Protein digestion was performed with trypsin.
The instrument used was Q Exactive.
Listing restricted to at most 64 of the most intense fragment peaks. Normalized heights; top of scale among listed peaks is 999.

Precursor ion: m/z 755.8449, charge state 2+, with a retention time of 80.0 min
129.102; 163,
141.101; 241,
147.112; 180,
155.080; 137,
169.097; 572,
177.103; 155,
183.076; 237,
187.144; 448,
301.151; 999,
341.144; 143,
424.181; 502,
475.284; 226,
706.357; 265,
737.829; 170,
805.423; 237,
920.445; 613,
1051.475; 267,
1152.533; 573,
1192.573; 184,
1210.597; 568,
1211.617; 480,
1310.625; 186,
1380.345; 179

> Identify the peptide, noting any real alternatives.
EAGTTMDVC[Carbamidomethyl]ASQLK [0.99]

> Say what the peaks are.
| m/z | ion |
|---|---|
| 920.445 | y8 |
| 1152.533 | y10 |
| 1051.475 | y9 |
| 706.357 | y6 |
| 805.423 | y7 |
| 183.076 | b2-H2O |
| 475.284 | y4 |
| 1310.625 | y12 |
| 147.112 | y1 |
| 129.102 | y1-H2O |
| 341.144 | b4-H2O |